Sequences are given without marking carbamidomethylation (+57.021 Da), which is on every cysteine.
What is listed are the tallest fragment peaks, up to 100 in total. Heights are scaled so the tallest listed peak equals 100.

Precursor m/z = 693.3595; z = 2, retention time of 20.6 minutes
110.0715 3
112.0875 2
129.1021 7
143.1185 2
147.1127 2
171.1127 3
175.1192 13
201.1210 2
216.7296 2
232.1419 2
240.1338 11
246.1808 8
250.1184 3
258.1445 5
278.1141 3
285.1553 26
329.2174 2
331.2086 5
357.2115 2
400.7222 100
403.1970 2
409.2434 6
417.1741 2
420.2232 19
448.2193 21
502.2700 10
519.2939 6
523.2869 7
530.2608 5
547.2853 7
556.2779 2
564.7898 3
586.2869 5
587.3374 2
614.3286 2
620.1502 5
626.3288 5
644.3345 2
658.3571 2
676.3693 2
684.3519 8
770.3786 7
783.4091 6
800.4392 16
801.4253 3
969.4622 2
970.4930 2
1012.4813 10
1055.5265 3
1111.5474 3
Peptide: ASVVGGDPSREVGR (prob. 99%)
Mods: none
Molecular formula: C56H96N20O21
Calculated monoisotopic mass: 1384.7059 Da
Precursor error: -1.0 ppm
Matched intensity: 56%
Bond coverage: 8 of 13
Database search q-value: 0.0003
Taxon: Frankia alni
Precursor neutral mass: 1384.704 Da
Residues whose order the peaks leave open: A1-S2, G5-D7, P8-S9, R10-E11
Annotated peaks:
ion	m/z
y1	175.1192
y2	232.1419
y3	331.2086
y7	800.4392
y7++	400.7222
y11++	564.7898
y12++	614.3286
b3	258.1445
b4	357.2115
b7	586.2869
b9	770.3786
b11	1055.5265
y7-NH3	783.4091
y10-NH3	1012.4813
y11-NH3	1111.5474
y11-NH3++	556.2779
b3-H2O	240.1338
a4	329.2174
prec-H2O++	684.3519
int. PSREVG	626.3288
immonium R-NH3	112.0875

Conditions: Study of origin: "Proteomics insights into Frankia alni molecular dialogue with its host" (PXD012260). Taxonomy: Frankia alni ACN14a. Experimental condition: strain: ACN14a. Proteolysis was carried out with trypsin. Instrument = Q Exactive.